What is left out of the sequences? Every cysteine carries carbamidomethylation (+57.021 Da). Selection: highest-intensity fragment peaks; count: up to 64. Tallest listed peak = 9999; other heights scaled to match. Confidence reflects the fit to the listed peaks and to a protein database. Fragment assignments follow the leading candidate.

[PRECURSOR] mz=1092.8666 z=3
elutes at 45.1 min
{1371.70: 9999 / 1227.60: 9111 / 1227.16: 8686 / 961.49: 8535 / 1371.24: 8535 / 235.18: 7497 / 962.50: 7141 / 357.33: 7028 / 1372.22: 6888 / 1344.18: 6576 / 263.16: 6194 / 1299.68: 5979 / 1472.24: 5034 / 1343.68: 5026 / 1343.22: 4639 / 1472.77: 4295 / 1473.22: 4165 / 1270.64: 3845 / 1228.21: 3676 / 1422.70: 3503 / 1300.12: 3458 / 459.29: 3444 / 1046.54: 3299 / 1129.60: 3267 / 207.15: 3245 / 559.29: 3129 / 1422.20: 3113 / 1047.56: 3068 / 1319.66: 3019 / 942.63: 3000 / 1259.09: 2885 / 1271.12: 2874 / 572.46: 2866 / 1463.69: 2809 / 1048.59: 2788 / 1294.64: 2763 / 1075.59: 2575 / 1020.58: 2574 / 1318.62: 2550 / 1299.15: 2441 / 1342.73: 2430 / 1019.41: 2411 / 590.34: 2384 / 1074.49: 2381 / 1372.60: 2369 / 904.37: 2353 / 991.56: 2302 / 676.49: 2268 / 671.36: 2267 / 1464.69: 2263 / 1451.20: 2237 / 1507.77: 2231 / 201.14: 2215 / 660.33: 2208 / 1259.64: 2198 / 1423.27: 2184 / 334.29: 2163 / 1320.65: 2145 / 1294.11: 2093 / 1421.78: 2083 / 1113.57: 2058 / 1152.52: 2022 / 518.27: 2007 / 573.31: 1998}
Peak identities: y21++ at 1227.60, y25++ at 1371.24, b2 at 235.18, y27++ at 1472.24, y22++ at 1270.64, a2 at 207.15, b11 at 1020.58, y23++ at 1299.15, y24++ or b25-H2O++ at 1342.73, y8 at 904.37, y6 at 676.49, y2-NH3 at 201.14, b3 at 334.29, y26++ at 1421.78, b21-H2O++ at 1113.57, b5-H2O at 518.27
Proposed peptides: {"AYVTTGSGSPVAYGLLEEEYREDLTVEEAK": "fairly high"}
Mods: none
Chemical formula: C144H222N34O53
Error: +1.8 ppm
Explained intensity: 25%
Bond coverage: 10 of 29
From protein: Proteasome subunit beta 2 (psmB2, A9A2U7)
Protein's organism: Nitrosopumilus maritimus
Residues the ladder does not order: A1-Y2, G6-S7, P10-V11, A12-E22, D23-L24, T25-K30

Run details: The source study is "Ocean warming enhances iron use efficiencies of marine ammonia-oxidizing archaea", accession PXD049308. The sample derives from Nitrosopumilus maritimus SCM1. Sample conditions: strain: SCM1; material: whole cells; medium: trace metal clean medium with 1 mM ammonia. Protein cleavage by trypsin. Mass spectrometer used: Orbitrap Fusion. Expect fragment mass errors of up to 0.5 m/z.